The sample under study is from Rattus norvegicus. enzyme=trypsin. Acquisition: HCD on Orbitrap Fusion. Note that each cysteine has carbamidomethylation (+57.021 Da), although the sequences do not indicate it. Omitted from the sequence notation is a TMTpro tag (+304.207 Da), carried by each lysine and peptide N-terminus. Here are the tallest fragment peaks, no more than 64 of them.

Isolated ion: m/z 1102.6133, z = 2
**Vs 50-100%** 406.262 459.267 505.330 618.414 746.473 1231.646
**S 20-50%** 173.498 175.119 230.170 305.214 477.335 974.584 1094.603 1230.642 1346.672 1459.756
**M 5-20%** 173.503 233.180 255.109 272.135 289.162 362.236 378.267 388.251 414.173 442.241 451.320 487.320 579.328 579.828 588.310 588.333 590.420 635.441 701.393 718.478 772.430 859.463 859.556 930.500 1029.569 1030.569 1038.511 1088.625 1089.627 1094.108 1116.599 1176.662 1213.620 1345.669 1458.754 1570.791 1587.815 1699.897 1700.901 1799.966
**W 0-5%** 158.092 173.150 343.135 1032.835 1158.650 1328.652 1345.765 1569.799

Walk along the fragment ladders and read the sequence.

Charge 2+ and m/z 1102.6133 put the neutral mass of the precursor at 2203.212 Da.

We read the y series from the C-terminus, starting from water plus a proton (19.018):
y1 175.119: +156.101 = R
y2 289.162: +114.043 = N
y4 459.267: +170.105 = tentatively A + V, or G + L/I, order unknown
y5 588.310: +129.043 = E
y6 701.393: +113.083 = L/I
y7 772.430: +71.037 = A
y8 859.463: +87.033 = S
y9 930.500: +71.037 = A
y10 1029.569: +99.069 = V
y11 1116.599: +87.030 = S
y12 1230.642: +114.043 = N
y13 1345.669: +115.027 = D
y14 1458.754: +113.085 = L/I
y16 1699.897: +241.143 = tentatively L/I + Q, order unknown
Whole peptide (MH+) minus the last y ion: 504.32 = tentatively L/I + S, or T + V, after taking off the terminal +304.21, order unknown

b ions: N-terminus first, starting mass one proton (1.007):
b1 406.262: +405.255 = T with the terminal +304.21
b2 505.330: +99.068 = V
b3 618.414: +113.084 = L/I
b4 746.473: +128.059 = Q
b5 859.556: +113.083 = L/I
b6 974.584: +115.028 = D
b7 1088.625: +114.041 = N
b 1345.765: +257.140 = tentatively R + T, order unknown

Partial sequence: TVLQLDNSVASALE[170.105 Da]NR. Each L may be isoleucine.

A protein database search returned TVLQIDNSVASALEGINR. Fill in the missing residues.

GI weighs 170.106, for the gap of 170.105.
Calculated mass 2203.213 Da; observed 2203.212 Da.

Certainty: 99%
Fragment ions:
- 175.12: y1
- 289.16: y2
- 459.27: y4
- 588.31: y5
- 701.39: y6
- 772.43: y7
- 859.46: y8
- 930.50: y9
- 1029.57: y10
- 1116.60: y11
- 1230.64: y12
- 1345.67: y13
- 1458.75: y14
- 1699.90: y16
- 406.26: b1
- 505.33: b2
- 618.41: b3
- 746.47: b4
- 859.56: b5
- 974.58: b6
- 1088.63: b7
- 1345.77: b10
- 158.09: y1-NH3
- 272.14: y2-NH3
- 442.24: y4-NH3
- 1213.62: y12-NH3
- 1328.65: y13-NH3
- 1569.80: y15-NH3
- 487.32: b2-H2O
- 378.27: a1
- 477.34: a2
- 590.42: a3
- 718.48: a4
- 1094.11: precursor-NH3++
- 305.21: intact tag
- 1089.63: b7 isotope
- 1231.65: y12 isotope
- 1570.79: y15-NH3 isotope